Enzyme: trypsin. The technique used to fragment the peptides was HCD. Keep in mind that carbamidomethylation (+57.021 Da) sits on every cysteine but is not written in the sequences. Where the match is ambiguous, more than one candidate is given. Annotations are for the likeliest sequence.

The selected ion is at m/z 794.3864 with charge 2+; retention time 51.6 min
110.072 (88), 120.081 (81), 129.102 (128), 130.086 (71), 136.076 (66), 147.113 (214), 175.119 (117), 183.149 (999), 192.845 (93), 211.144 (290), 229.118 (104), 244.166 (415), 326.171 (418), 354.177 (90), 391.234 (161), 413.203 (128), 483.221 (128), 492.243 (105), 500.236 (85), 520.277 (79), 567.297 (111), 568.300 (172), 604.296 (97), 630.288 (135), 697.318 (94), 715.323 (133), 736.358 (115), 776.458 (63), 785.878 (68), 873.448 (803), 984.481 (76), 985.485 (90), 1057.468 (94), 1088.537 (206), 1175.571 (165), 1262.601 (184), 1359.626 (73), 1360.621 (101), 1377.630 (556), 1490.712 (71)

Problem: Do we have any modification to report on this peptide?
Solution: Yes, the peptide bears deamidation on Q11.

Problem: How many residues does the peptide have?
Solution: Its length is 14 residues.

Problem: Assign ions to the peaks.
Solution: 147.113: y1 +K | 244.166: y2 +P | 391.234: y3 +F | 520.277: y4 +Q(deam) | 873.448: y7 +PQQ | 1088.537: y9 +SQ | 1175.571: y10 +S | 1262.601: y11 +S | 1377.630: y12 +D | 1490.712: y13 +I | 211.144: b2 +PI | 326.171: b3 +D | 413.203: b4 +S | 500.236: b5 +S | 715.323: b7 +SQ | 129.102: y1-H2O | 130.086: y1-NH3 | 984.481: y8-NH3 | 1359.626: y12-H2O | 697.318: b7-H2O | 183.149: a2 | 785.878: p-NH3 2+ | 229.118: internal ID | 354.177: internal QPQ | 483.221: internal PQQQ(deam) | 630.288: internal PQQQ(deam)F | 120.081: imm(F) | 985.485: y8-NH3 M+1 | 1360.621: y12-H2O M+1

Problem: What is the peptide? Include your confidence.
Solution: PIDSSSQPQQQ(deam)FPK (fairly high)

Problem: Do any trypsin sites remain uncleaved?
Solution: No, none.

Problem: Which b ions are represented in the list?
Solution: b2, b3, b4, b5 and b7.

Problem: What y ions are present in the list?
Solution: y1, y2, y3, y4, y7, y9, y10, y11, y12 and y13.

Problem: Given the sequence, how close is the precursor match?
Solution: The theoretical value, m/z 794.3861, yields a relative error of +0.4 ppm.